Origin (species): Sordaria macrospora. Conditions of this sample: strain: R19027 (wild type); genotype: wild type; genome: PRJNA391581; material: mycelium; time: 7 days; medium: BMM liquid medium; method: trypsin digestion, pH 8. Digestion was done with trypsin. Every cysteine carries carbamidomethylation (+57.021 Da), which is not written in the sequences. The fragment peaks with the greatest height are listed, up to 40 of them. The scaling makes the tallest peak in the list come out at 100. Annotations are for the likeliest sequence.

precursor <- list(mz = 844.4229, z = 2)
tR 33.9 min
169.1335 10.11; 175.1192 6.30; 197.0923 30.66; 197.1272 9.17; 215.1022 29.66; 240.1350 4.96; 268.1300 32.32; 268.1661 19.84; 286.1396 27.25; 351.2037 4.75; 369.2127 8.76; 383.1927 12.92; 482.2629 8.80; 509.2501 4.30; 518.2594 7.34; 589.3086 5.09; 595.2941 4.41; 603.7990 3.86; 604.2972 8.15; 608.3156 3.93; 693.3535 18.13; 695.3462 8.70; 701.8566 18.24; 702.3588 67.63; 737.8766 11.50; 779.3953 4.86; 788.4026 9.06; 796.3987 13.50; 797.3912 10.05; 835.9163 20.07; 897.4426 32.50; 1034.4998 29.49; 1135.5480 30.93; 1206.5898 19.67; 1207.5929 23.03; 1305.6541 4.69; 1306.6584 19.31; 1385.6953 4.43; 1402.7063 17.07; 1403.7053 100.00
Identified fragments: 175.1192 = y1, 608.3156 = y5, 695.3462 = y6, 796.3987 = y7, 897.4426 = y8, 1034.4998 = y9, 1135.5480 = y10, 1206.5898 = y11, 603.7990 = y11++, 1305.6541 = y12, 1402.7063 = y13, 701.8566 = y13++, 215.1022 = b2, 286.1396 = b3, 383.1927 = b4, 482.2629 = b5, 197.0923 = b2-H2O, 268.1300 = b3-H2O, 835.9163 = precursor-NH3++, 169.1335 = internal-PV-CO, 197.1272 = internal-PV, 268.1661 = internal-APV, 369.2127 = internal-TAPV, 1207.5929 = y11 13C
Assignment: (+42.01)-ATAPVATHTTSNATFR (confident)
Theoretical neutral mass: 1686.8325 Da
Explained intensity: 60%
Bonds covered: 11 of 15
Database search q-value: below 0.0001
From protein: T-complex protein 1 subunit delta (SMACR_00605, A0A8S8ZHD3)
Stretches of unproven order: A1-T2, N12-F15